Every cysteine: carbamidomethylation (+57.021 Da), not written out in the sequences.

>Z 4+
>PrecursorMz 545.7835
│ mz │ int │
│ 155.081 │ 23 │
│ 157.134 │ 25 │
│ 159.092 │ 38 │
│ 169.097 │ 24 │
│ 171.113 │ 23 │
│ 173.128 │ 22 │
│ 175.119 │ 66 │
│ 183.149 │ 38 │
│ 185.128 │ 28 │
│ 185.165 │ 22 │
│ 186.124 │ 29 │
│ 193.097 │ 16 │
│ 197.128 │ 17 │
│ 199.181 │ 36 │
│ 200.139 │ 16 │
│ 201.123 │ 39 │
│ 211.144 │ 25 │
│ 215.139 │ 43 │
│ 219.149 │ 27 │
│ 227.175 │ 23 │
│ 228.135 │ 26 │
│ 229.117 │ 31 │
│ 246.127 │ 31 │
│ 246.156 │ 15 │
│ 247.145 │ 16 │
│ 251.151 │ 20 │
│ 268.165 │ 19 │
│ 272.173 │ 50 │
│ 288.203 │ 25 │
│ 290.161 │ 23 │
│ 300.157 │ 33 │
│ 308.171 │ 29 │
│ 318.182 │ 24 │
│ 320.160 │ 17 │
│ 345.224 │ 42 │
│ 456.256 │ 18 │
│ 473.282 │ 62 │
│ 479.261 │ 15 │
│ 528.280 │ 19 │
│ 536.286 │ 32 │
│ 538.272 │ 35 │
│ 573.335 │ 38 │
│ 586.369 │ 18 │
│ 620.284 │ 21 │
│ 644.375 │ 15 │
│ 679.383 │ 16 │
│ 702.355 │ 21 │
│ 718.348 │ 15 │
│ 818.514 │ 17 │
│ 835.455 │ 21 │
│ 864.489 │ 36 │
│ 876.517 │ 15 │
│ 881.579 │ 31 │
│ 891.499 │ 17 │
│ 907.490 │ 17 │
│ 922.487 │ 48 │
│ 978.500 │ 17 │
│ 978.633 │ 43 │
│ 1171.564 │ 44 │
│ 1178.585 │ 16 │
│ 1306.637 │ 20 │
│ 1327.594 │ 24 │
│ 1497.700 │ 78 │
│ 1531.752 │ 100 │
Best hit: GIHVEIPGAQAESLGPLQVAR with a calcium ion in place of two protons (+37.947 Da) (unlocalised) (probable, 90%)
Interpreted peaks: b2 171.113; y1 175.119; y2 246.156; internal IPG 268.165; b3-H2O 290.161; b3 308.171; y3 345.224; y4-NH3 456.256; y4 473.282; internal IHVE 479.261; b11-H2O++ 528.280; b5 536.286; y5 586.369; y11 1178.585; y12 1306.637; b13 1327.594; b15 1497.700; y15 1531.752

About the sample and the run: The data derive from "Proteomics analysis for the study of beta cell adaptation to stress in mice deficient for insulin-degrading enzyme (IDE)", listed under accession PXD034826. The sample material stems from Mus musculus. Sample conditions: strain: NOD; material: pancreatic islets. Proteins were proteolysed with trypsin. Data acquired on timsTOF. The software merged each recognised isotope cluster into one peak at charge 1.